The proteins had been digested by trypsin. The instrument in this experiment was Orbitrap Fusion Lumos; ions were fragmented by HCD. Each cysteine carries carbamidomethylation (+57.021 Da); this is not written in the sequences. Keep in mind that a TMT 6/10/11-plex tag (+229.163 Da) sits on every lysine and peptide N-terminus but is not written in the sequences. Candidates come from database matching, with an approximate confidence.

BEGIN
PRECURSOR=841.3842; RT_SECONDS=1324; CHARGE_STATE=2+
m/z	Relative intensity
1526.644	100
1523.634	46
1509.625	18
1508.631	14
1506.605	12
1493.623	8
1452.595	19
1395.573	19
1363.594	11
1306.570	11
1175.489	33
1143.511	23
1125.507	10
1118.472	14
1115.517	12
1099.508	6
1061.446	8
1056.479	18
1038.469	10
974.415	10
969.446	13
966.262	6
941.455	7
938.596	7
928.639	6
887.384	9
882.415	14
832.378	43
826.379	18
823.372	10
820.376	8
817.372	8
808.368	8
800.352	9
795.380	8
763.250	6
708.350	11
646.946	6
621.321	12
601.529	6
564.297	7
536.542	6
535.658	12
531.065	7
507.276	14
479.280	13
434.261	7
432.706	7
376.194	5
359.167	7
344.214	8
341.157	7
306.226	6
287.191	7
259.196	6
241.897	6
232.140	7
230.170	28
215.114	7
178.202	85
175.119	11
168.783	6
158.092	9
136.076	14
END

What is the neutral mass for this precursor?
1680.754 Da, calculated as (m/z − 1.00728) × 2.

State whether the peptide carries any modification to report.
No modification to report.

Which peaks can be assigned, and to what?
| m/z | ion |
|---|---|
| 175.119 | y1+ +R |
| 232.140 | y2+ +G |
| 376.194 | y4+ +GS |
| 800.352 | y8+ |
| 887.384 | y9+ +S |
| 974.415 | y10+ +S |
| 1061.446 | y11+ +S |
| 1118.472 | y12+ +G |
| 1175.489 | y13+ +G |
| 1395.573 | y15+ +GY |
| 287.191 | b1+ +G |
| 344.214 | b2+ +G |
| 507.276 | b3+ +Y |
| 564.297 | b4+ +G |
| 621.321 | b5+ +G |
| 708.350 | b6+ +S |
| 795.380 | b7+ +S |
| 882.415 | b8+ +S |
| 969.446 | b9+ +S |
| 1056.479 | b10+ +S |
| 1143.511 | b11+ +S |
| 1306.570 | b12+ +Y |
| 1363.594 | b13+ +G |
| 158.092 | y1-NH3+ |
| 215.114 | y2-NH3+ |
| 359.167 | y4-NH3+ |
| 1038.469 | b10-H2O+ |
| 1125.507 | b11-H2O+ |
| 259.196 | a1+ |
| 479.280 | a3+ |
| 941.455 | a9+ |
| 1115.517 | a11+ |
| 832.378 | parent-H2O++ |
| 136.076 | imm Y |
| 230.170 | intact tag |

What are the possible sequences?
- GGYGGSSSSSSYGSGR (confidence 99%)

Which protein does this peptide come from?
Heterogeneous nuclear ribonucleoprotein A1 (Hnrnpa1, P49312), residues 303 to 318 (not unique: other genes encoding it, 1).